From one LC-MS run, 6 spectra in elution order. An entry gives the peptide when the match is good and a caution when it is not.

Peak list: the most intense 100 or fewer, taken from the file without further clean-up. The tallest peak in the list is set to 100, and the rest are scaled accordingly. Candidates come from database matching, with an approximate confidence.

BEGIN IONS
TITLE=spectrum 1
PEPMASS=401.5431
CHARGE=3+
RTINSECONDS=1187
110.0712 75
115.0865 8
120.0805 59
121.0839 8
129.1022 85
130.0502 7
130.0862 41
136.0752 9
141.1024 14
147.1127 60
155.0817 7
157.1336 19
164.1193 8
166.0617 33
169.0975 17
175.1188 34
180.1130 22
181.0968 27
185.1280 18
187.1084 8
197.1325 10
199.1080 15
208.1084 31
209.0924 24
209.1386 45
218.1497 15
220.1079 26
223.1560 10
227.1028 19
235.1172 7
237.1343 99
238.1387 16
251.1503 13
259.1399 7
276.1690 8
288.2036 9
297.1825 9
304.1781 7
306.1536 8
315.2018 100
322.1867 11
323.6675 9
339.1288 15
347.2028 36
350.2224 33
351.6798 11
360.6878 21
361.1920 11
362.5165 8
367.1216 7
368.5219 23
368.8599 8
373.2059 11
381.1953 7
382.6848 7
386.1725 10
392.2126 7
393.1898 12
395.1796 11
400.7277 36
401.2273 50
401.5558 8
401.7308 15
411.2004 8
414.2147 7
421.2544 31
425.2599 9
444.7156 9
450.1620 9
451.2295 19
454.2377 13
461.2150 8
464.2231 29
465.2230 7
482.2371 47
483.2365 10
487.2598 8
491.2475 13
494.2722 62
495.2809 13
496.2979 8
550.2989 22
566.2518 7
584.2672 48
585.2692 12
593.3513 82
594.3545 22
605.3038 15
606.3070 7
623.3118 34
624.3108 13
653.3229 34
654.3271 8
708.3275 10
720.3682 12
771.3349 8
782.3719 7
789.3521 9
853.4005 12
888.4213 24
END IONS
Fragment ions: 147.1127 = y(1) +K, 218.1497 = y(2) +A, 315.2018 = y(3) +P, 653.3229 = y(7), 782.3719 = y(8) +E, 853.4005 = y(9) +A, 368.5219 = y(11)^3 +HL, 237.1343 = b(2) +VH, 350.2224 = b(3) +L, 421.2544 = b(4) +A, 550.2989 = b(5) +E, 888.4213 = b(9), 444.7156 = b(9)^2, 129.1022 = y(1)-18, 130.0862 = y(1)-17, 451.2295 = y(5)-18, 382.6848 = y(8)-18^2, 209.1386 = a(2), 322.1867 = HLA internal, 339.1288 = PSGD[Dehydrated] internal, 110.0712 = imm(H), 238.1387 = b(2) iso1, 368.8599 = y(11)^3 iso1, 654.3271 = y(7) iso1
Assignment: VHLAEPSGD[Dehydrated]PAK
How sure: low, 55%
Close rivals: VHLAEPS[Dehydrated]GDPAK (very low, 30%)
These differ only in where the modification sits.
Neutral mass: 1201.607 Da

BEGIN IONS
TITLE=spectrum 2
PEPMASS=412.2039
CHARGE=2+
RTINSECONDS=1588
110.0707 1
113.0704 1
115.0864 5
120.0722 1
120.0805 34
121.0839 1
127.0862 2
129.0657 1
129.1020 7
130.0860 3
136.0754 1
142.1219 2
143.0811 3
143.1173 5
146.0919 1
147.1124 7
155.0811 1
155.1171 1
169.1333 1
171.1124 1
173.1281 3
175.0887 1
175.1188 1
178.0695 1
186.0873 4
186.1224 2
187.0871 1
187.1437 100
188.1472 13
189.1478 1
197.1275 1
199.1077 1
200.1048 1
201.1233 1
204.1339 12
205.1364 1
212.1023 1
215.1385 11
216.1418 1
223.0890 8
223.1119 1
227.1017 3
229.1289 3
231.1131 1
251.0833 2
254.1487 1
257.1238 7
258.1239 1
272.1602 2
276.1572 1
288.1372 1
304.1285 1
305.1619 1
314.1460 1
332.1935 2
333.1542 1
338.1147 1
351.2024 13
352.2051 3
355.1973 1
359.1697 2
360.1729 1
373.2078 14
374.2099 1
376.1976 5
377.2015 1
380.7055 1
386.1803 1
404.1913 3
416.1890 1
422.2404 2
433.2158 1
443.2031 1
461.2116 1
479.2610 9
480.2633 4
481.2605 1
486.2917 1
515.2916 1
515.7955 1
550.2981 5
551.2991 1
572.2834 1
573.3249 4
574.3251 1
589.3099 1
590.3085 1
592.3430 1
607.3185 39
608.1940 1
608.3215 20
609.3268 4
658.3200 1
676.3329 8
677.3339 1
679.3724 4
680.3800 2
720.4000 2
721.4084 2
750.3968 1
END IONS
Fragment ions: 147.1124 = y(1) +K, 276.1572 = y(2) +E, 373.2078 = y(3) +P, 486.2917 = y(4) +L, 573.3249 = y(5) +S, 676.3329 = y(6) +C, 251.0833 = b(2) +FC, 338.1147 = b(3) +S, 129.1020 = y(1)-18, 130.0860 = y(1)-17, 355.1973 = y(3)-18, 658.3200 = y(6)-18, 223.0890 = a(2), 120.0805 = imm(F), 121.0839 = imm(F) iso1, 374.2099 = y(3) iso1, 574.3251 = y(5) iso1, 677.3339 = y(6) iso1
Assignment: FCSLPEK
How sure: very low, 35%
Neutral mass: 822.393 Da

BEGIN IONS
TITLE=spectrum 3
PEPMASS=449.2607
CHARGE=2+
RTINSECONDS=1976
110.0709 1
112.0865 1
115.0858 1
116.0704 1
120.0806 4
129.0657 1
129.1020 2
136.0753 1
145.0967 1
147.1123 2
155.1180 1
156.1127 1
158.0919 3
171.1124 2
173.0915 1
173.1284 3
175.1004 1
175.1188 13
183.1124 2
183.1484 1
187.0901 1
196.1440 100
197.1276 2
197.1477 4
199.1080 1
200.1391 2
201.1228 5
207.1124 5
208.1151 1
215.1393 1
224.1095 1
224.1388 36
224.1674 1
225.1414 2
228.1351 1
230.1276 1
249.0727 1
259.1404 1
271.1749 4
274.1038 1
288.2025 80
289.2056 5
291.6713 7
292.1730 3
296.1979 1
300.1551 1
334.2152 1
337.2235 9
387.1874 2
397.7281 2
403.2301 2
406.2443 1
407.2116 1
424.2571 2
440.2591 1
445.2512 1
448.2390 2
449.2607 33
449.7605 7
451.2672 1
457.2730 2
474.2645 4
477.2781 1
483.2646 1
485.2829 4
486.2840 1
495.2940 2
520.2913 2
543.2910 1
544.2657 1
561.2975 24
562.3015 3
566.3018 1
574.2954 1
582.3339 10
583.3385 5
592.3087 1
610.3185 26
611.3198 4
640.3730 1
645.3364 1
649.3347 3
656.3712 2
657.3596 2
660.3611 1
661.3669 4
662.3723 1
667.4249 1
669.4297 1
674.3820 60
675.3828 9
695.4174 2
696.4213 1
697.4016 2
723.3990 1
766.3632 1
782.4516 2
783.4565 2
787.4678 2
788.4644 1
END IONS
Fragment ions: none
Assignment: unknown
Neutral mass: 896.507 Da

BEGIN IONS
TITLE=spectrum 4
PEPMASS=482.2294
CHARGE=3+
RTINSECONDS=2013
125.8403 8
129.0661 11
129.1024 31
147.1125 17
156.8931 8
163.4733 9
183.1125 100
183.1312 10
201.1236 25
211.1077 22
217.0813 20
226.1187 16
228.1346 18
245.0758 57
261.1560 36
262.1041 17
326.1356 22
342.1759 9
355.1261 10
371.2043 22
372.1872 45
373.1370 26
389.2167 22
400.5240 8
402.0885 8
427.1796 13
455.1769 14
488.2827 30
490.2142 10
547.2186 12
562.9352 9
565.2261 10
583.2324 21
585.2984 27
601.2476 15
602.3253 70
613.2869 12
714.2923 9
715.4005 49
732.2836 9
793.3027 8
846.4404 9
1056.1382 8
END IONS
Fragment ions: 147.1125 = y(1) +K, 261.1560 = y(2) +N, 389.2167 = y(3) +Q, 488.2827 = y(4) +V, 602.3253 = y(5) +N, 211.1077 = b(2) +[Glu->pyro-Glu]-EV, 326.1356 = b(3) +D, 455.1769 = b(4) +E, 583.2324 = b(5) +Q, 129.1024 = y(1)-18, 371.2043 = y(3)-18, 372.1872 = y(3)-17, 585.2984 = y(5)-17, 565.2261 = b(5)-18, 183.1125 = a(2), 427.1796 = a(4), 217.0813 = DE-28 internal, 228.1346 = LN internal, 245.0758 = DE internal, 342.1759 = NVQ internal, 355.1261 = DEQ-18 internal, 373.1370 = DEQ internal
Assignment: [Glu->pyro-Glu]-EVDEQM[Oxidation]LNVQNK
How sure: medium, 75%
Neutral mass: 1443.666 Da

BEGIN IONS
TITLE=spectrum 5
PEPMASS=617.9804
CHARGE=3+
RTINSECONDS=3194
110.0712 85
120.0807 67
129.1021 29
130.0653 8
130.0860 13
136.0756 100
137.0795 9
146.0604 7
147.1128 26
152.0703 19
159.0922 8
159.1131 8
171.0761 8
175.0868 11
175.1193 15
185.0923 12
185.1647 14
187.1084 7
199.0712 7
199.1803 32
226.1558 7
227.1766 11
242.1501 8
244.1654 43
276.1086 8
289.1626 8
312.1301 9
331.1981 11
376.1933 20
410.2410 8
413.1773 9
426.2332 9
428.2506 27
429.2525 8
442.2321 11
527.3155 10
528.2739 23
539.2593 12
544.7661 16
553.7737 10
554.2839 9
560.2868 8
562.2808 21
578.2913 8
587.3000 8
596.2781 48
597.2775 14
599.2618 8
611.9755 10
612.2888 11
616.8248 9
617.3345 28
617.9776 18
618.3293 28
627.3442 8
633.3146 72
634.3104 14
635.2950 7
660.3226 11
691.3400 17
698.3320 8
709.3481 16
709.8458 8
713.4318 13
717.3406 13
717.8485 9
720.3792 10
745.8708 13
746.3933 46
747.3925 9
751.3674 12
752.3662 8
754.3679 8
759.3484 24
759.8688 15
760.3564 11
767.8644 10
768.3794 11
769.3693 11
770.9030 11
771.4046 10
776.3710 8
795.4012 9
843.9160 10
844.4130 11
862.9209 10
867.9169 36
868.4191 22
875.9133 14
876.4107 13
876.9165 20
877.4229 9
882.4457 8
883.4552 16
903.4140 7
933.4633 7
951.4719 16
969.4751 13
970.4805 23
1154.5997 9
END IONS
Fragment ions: 175.1193 = y(1) +R, 289.1626 = y(2) +N, 562.2808 = y(5) +GLC, 633.3146 = y(6) +A, 746.3933 = y(7) +I, 883.4552 = y(8) +H, 442.2321 = y(8)^2, 970.4805 = y(9) +S, 1154.5997 = y(11) +AL, 627.3442 = y(12)^2 +V, 720.3792 = y(13)^2 +W, 770.9030 = y(14)^2 +T, 312.1301 = b(3) +SSH, 413.1773 = b(4) +T, 599.2618 = b(5) +W, 698.3320 = b(6) +V, 769.3693 = b(7) +A, 882.4457 = b(8) +L, 969.4751 = b(9) +S, 553.7737 = b(10)^2 +H, 751.3674 = b(7)-18, 951.4719 = b(9)-18, 544.7661 = b(10)-18^2, 611.9755 = precursor-18^3, 617.9776 = precursor^3, 242.1501 = IAG internal, 110.0712 = imm(H), 159.0922 = imm(W), 747.3925 = y(7) iso1, 752.3662 = b(7)-18 iso1, 771.4046 = y(14)^2 iso1
Assignment: SSHTWVALSHIAGLCNR
How sure: high, 99%
Molecular formula: C80H126N26O23S; Precursor mass error: -0.9 ppm; Intensity explained: 32%; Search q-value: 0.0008; Neutral mass: 1850.919 Da

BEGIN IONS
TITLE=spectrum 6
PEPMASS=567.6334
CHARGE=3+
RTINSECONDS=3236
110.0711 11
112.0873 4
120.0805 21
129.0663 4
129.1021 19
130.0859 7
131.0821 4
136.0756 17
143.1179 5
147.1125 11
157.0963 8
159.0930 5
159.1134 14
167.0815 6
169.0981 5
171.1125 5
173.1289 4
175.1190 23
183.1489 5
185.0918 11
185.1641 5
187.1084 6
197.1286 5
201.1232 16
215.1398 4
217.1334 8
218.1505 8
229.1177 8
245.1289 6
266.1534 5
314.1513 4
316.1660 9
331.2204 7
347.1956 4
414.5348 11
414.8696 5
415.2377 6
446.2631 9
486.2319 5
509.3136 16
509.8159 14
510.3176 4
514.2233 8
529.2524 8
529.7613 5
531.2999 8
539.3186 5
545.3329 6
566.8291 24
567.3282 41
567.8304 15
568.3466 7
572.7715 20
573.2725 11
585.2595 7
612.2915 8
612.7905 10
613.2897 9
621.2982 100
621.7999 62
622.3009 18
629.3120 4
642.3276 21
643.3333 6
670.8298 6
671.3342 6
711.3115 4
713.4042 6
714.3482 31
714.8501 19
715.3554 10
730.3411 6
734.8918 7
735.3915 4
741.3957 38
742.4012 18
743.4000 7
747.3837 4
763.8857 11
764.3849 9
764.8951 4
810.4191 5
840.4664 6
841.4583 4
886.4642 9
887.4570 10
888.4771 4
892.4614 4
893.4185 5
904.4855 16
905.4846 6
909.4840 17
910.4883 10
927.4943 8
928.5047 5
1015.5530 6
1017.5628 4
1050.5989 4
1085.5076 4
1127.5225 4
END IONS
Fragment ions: 147.1125 = y(1) +K, 218.1505 = y(2) +A, 347.1956 = y(3) +E, 446.2631 = y(4) +V, 545.3329 = y(5) +V, 904.4855 = y(9), 1017.5628 = y(10) +I, 129.1021 = y(1)-18, 130.0859 = y(1)-17, 201.1232 = y(2)-17, 886.4642 = y(9)-18, 887.4570 = y(9)-17, 120.0805 = imm(F), 905.4846 = y(9) iso1
Assignment: [Glu->pyro-Glu]-ESAPFAVIGSNTVVEAK
How sure: medium, 75%
Neutral mass: 1699.878 Da

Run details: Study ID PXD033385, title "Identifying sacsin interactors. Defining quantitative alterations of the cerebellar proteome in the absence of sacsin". The study covers Homo sapiens and Mus musculus. Digestion of the proteins employed trypsin. Fragmentation by HCD.